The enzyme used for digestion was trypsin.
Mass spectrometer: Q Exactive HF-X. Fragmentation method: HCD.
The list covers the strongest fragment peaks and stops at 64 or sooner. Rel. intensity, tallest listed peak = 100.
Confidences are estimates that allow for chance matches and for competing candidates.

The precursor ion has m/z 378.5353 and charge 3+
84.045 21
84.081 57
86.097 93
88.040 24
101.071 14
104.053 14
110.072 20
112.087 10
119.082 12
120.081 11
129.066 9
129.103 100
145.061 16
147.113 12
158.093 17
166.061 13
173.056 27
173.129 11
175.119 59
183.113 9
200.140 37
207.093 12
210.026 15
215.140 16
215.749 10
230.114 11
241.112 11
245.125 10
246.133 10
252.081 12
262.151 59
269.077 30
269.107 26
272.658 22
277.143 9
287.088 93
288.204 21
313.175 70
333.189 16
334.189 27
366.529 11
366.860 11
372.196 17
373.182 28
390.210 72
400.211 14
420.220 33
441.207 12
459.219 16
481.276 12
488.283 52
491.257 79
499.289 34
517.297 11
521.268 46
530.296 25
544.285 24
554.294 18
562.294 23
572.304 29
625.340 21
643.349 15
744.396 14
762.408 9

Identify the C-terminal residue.
The residue is arginine (R).

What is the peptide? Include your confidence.
DGAKSLATQSR
Conf.: high

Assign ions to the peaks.
imm. Q-NH3 = 84.045 | imm. K-NH3 = 84.081 | imm. L/I = 86.097 | a1 = 88.040 | imm. Q = 101.071 | imm. R-NH3 = 112.087 | int(GA) = 129.066 | a2 = 145.061 | y1-NH3 = 158.093 | b2 = 173.056 | y1 = 175.119 | int(AK) = 200.140 | b5^2 = 230.114 | y2-NH3 = 245.125 | y4^2 = 246.133 | y2 = 262.151 | y3-H2O = 372.196 | y3-NH3 = 373.182 | y3 = 390.210 | b5-H2O = 441.207 | b5 = 459.219 | y9^2 = 481.276 | y4 = 491.257 | y5-H2O = 544.285 | b6-H2O = 554.294 | y5 = 562.294 | b6 = 572.304 | b8 = 744.396 | y7 = 762.408

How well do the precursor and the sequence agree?
Theory gives m/z 378.5352; the error is then +0.4 ppm.

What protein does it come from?
Imm downregulated 23 (Esi_0085_0010, D7G7Q2), residues 70 to 80.

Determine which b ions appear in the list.
b2, b5, b6 and b8.

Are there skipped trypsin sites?
1 (after K4).